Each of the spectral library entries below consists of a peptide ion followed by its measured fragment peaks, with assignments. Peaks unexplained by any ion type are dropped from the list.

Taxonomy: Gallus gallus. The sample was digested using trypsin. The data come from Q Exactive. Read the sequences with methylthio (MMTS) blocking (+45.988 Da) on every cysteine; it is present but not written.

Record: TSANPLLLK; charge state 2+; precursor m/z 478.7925
130.085: 48 [y1-NH3] | 147.112: 100 [y1] | 161.092: 80 [a2] |
189.087: 40 [b2] | 260.197: 54 [y2] | 583.419: 62 [y5] |
768.497: 40 [y7]
Probability: 99%

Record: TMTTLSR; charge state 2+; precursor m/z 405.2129
104.053: 17 [immonium M] | 175.119: 51 [y1] | 205.101: 61 [a2] |
245.125: 15 [y2-NH3] | 262.151: 15 [y2] | 375.235: 45 [y3] |
476.283: 24 [y4] | 559.318: 10 [y5-H2O] | 577.331: 100 [y5]
Probability: 99%

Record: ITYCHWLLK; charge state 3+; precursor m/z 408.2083
110.072: 81 [immonium H] | 136.076: 100 [immonium Y] | 147.113: 83 [y1] |
159.092: 22 [immonium W] | 187.145: 31 [y3^2] | 215.140: 9 [b2] |
260.196: 33 [y2] | 348.714: 9 [y5^2] | 423.214: 8 [y6^2] |
450.127: 28 [internal YCH] | 473.142: 76 [internal CHW] | 551.174: 14 [internal TYCH] |
559.359: 28 [y4] | 586.228: 24 [internal CHWL] | 696.420: 15 [y5] |
845.411: 24 [y6]
Probability: 99%